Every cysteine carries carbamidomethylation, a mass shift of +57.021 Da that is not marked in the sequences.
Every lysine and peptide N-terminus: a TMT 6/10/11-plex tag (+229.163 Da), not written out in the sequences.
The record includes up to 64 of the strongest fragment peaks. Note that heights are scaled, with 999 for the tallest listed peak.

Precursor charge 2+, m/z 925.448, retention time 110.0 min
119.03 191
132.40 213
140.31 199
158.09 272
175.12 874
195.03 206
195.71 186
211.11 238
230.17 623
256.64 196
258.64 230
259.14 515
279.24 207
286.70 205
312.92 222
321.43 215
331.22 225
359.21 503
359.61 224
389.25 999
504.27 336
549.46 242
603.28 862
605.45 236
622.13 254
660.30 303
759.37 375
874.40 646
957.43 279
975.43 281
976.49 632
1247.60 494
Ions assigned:
mz,ion
158.09,y1-NH3
175.12,y1
230.17,intact tag
259.14,y2-NH3
331.22,a1
359.21,b1
389.25,y3
504.27,y4
603.28,b3
660.30,b4
759.37,b5
874.40,b6
957.43,b7-H2O
975.43,b7
976.49,y8
1247.60,y11
Peptide call: EEDGVDTIEEDLTR, secure
Modifications: only the fixed ones
Formula: C73[13C]4H125N18[15N]O33
Bonds covered: 9 of 13
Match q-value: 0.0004
Protein: Glutamate-rich protein 1 (ERICH1, Q86X53)
Residues: 271-284
Organism: Homo sapiens
Order not shown by the fragments: E2-D3, I8-E10, L12-T13

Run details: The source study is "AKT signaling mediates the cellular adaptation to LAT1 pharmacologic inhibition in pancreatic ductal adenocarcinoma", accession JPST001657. The sample is from Homo sapiens. Recorded for this sample: strain: MIA PaCa-2; material: cells. Cleaved with trypsin. Spectra were acquired on Q Exactive.